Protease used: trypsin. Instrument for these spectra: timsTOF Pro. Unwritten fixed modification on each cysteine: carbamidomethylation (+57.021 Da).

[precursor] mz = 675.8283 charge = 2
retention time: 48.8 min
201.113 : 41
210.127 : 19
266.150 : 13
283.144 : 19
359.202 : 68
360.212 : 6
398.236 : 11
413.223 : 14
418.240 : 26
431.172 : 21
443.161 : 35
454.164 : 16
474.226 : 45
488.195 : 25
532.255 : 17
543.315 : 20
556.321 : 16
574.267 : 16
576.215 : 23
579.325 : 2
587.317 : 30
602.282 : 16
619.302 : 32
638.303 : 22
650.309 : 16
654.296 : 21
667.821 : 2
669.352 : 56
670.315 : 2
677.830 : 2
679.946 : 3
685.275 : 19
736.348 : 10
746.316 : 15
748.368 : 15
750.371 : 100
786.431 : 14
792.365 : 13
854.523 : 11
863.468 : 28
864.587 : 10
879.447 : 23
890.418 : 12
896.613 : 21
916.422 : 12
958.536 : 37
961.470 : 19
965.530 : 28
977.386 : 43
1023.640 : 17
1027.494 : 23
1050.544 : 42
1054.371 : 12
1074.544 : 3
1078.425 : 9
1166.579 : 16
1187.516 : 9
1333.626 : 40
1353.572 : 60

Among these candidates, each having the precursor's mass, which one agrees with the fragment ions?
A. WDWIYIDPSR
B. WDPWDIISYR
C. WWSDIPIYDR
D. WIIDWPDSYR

The answer is A, WDWIYIDPSR. Matching b and y ions: 6 for A, 0 for B, 0 for C and 0 for D.

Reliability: 99%
Fragment ions: [(359.202, "y3"), (474.226, "y4"), (488.195, "b3"), (574.267, "y9-NH3²⁺"), (587.317, "y5"), (746.316, "b5-H2O"), (750.371, "y6"), (863.468, "y7")]